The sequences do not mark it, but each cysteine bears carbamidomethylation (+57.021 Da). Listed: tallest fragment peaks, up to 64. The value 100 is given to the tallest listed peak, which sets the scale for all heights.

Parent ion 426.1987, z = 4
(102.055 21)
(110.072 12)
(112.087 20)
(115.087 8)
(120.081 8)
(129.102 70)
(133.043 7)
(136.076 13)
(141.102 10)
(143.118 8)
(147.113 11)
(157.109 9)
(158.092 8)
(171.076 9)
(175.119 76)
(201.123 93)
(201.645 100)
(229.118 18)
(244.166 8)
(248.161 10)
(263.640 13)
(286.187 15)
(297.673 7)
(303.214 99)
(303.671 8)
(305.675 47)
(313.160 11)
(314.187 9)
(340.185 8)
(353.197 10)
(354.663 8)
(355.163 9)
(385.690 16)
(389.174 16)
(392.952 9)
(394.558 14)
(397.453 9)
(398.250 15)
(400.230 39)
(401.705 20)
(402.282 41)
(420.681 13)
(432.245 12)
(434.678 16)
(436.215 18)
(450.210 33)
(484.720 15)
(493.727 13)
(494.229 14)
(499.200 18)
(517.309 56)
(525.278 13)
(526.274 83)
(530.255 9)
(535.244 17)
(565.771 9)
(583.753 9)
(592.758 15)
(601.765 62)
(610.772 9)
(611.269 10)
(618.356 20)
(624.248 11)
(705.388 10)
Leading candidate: RRLS[+79.9663]DCESTDVKR
Match confidence: 0.99
Modifications: phosphorylation on S4
Molecular formula: C63H113N24O27PS
Theoretical neutral mass: 1700.7665 Da
Precursor mass error: -0.5 ppm
Explained intensity: 52%
Bond coverage: 9 of 12
Source protein: Probable helicase senataxin (SETX, Q7Z333)
Residues: 1363-1375
Species: Homo sapiens
Neutral mass: 1700.766 Da
Peaks accounted for:
(102.055 21) "immonium E"
(110.072 12) "?"
(112.087 20) "immonium R-NH3"
(115.087 8) "?"
(120.081 8) "?"
(129.102 70) "?"
(133.043 7) "immonium C(cam)"
(136.076 13) "?"
(141.102 10) "?"
(143.118 8) "?"
(147.113 11) "?"
(157.109 9) "b2(2+)"
(158.092 8) "y1-NH3"
(171.076 9) "?"
(175.119 76) "y1"
(201.123 93) "?"
(201.645 100) "y3(2+)"
(229.118 18) "?"
(244.166 8) "?"
(248.161 10) "b4-H3PO4(2+)"
(263.640 13) "?"
(286.187 15) "y2-NH3"
(297.673 7) "?"
(303.214 99) "y2"
(303.671 8) "?"
(305.675 47) "b5-H3PO4(2+)"
(313.160 11) "?"
(314.187 9) "?"
(340.185 8) "?"
(353.197 10) "y6(2+)"
(354.663 8) "b5(2+)"
(355.163 9) "?"
(385.690 16) "b6-H3PO4(2+)"
(389.174 16) "?"
(392.952 9) "?"
(394.558 14) "?"
(397.453 9) "?"
(398.250 15) "?"
(400.230 39) "?"
(401.705 20) "precursor-H3PO4(4+)"
(402.282 41) "y3"
(420.681 13) "?"
(432.245 12) "?"
(434.678 16) "b6(2+)"
(436.215 18) "?"
(450.210 33) "b7-H3PO4(2+)"
(484.720 15) "?"
(493.727 13) "b8-H3PO4(2+)"
(494.229 14) "b8-H3PO4(2+)+i"
(499.200 18) "b7(2+)"
(517.309 56) "y4"
(525.278 13) "?"
(526.274 83) "?"
(530.255 9) "?"
(535.244 17) "?"
(565.771 9) "?"
(583.753 9) "?"
(592.758 15) "?"
(601.765 62) "b10-H3PO4(2+)"
(610.772 9) "?"
(611.269 10) "?"
(618.356 20) "y5"
(624.248 11) "?"
(705.388 10) "y6"

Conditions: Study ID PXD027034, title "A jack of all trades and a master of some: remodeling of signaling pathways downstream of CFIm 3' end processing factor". The sample was sourced from Homo sapiens. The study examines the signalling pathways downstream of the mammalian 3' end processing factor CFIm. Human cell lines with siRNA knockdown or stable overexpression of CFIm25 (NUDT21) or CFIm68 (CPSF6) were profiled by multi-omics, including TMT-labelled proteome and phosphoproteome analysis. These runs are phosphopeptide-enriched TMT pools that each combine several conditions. Urea lysis, reduction and alkylation, Lys-C/trypsin digestion, C18 desalting, TMT 6-plex labelling, IMAC phosphopeptide enrichment; nano-LC C18 90 min gradient, Q Exactive HF, top-10 data-dependent acquisition. The sample: material: cultured cells (cell line). Data were collected on Q Exactive HF.